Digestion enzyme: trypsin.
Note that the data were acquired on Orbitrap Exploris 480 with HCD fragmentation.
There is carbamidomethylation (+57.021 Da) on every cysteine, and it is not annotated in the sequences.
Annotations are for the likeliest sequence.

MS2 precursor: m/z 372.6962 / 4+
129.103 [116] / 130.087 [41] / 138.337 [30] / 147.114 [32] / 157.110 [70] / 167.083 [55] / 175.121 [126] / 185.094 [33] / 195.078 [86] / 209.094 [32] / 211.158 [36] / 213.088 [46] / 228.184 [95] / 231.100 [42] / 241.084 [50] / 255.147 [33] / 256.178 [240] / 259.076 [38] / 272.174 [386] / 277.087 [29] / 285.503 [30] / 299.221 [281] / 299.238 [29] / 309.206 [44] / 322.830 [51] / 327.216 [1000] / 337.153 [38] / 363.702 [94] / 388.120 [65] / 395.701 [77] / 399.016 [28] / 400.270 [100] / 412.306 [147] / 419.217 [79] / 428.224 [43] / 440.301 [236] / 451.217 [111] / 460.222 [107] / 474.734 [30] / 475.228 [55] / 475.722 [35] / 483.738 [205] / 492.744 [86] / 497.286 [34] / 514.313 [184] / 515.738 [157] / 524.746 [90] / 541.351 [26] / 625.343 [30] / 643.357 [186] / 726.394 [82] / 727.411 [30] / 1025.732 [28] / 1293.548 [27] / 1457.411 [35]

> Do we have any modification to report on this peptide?
Yes, it has oxidation on M7.

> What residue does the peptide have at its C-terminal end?
It is arginine (R).

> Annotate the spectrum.
175.121 y1 +R
272.174 y2 +P
400.270 y3 +K
514.313 y4 +N
643.357 y5 +E
395.701 y6(2+) +M(ox)
460.222 y7(2+) +E
524.746 y8(2+) +E
256.178 b2 +RV
327.216 b3 +A
440.301 b4 +L
157.110 y1-H2O
255.147 y2-NH3
497.286 y4-NH3
625.343 y5-H2O
726.394 y6-CH4SO
363.702 y6-CH4SO(2+)
428.224 y7-CH4SO(2+)
451.217 y7-H2O(2+)
492.744 y8-CH4SO(2+)
515.738 y8-H2O(2+)
309.206 b3-H2O
228.184 a2
299.221 a3
412.306 a4
259.076 internal EM(ox)-H2O
277.087 internal EM(ox)

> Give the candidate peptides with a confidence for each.
#1 RVALEEM(ox)ENKPR - 99%

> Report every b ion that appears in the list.
b2, b3 and b4.